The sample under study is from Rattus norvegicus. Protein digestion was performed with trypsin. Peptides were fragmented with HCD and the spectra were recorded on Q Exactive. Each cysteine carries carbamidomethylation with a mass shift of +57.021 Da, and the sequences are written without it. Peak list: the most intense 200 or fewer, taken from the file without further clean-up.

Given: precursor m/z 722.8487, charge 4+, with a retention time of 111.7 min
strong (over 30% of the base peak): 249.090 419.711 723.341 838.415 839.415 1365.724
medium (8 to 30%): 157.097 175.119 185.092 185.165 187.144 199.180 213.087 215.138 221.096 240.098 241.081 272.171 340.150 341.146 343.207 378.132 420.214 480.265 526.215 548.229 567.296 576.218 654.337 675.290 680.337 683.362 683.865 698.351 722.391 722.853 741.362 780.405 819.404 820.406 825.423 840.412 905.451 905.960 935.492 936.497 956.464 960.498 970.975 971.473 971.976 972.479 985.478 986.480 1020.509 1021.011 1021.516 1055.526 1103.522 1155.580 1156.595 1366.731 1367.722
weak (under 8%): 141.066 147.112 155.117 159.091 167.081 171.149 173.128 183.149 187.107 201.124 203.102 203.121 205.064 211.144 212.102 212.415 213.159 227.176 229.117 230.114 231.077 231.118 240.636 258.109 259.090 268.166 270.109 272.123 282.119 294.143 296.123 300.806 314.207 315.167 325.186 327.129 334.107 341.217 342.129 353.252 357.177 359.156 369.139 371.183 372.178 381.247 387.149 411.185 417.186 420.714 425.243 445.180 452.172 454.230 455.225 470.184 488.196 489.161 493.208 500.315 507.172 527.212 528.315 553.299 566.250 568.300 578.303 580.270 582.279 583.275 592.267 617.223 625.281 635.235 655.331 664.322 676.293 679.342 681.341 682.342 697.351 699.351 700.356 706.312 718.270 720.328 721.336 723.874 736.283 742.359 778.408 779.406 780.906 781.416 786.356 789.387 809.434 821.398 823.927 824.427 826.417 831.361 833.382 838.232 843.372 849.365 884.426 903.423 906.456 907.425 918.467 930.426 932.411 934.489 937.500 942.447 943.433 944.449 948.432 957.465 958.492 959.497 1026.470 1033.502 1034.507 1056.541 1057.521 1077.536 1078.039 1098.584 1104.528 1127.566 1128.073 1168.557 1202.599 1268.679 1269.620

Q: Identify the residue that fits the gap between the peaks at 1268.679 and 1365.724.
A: The separation is 97.045, consistent with proline (P) at residue mass 97.053.

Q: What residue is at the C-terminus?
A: That is arginine (R).

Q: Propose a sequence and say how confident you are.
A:
#1 M[+15.9949]TEEQTLVMYSGHPLGLFPSSSHAPR: 99%

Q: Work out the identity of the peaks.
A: 838.415 y8; 1365.724 y13; 249.090 b2; 419.711 y8^2; 839.415 y8+i; 1366.731 y13+i; 741.362 y7; 971.473 y18^2+i; 970.975 y18^2; 185.092 b2-64; 1020.509 y19^2; 985.478 y9; 1021.011 y19^2+i; 221.096 a2; 654.337 y6; 187.144 int(TL-28); 1155.580 y11; 905.451 y17^2; 820.406 y8-18; 905.960 y17^2+i; 272.171 y2; 215.138 int(TL); 343.207 y3; 480.265 y4; 683.362 y13^2; 378.132 b3; 972.479 y18^2+3i; 341.146 int(EQT-18); 567.296 y5; 840.412 y8+2i; 175.119 y1; 1021.516 y19^2+2i; 420.214 y8^2+i; 240.098 int(EQ-18); 185.165 int(LV-28); 986.480 y9+i; 683.865 y13^2+i; 780.405 y15^2; 241.081 int(EE-18); 971.976 y18^2+2i; 742.359 y7+i; 821.398 y8-17; 183.149 int(PL-28); 445.180 int(YSGH); 831.361 b7-18; 258.109 int(EQ); 507.172 b4; 213.159 int(LV); 212.102 int(QT-18); 282.119 int(SGH); 568.300 y5+i; 849.365 b7; 230.114 int(QT); 635.235 b5; 1127.566 y21^2; 240.636 y4^2; 528.315 int(PLGLF); 906.456 y17^2+2i; 488.196 int(TEEQ); 314.207 int(TLV); 268.166 int(PLG); 1128.073 y21^2+i; 231.077 b2-18; 823.927 y16^2; 387.149 int(EEQ); 736.283 b6; 718.270 b6-18; 824.427 y16^2+i; 259.090 int(EE); 930.426 b8-18; 211.144 int(PL); 780.906 y15^2+i; 203.121 int(VM-28); 948.432 b8; 943.433 b17-18^2; 231.118 int(VM); 489.161 b4-18; 272.123 int(PSS); 359.156 int(EQT); 381.247 int(PLGL); 369.139 int(EEQ-18); 420.714 y8^2+2i; 1268.679 y12; 617.223 b5-18; 1098.584 y10; 578.303 y11^2; 371.183 y7^2

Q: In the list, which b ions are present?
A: b2, b3, b4, b5, b6, b7 and b8.

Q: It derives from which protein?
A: Urocanate hydratase (Uroc1, D3ZIC2), residues 148 to 173.

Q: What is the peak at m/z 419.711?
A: Assignment for m/z 419.711: y8^2, i.e. the last 8 residues (PSSSHAPR), charge 2+.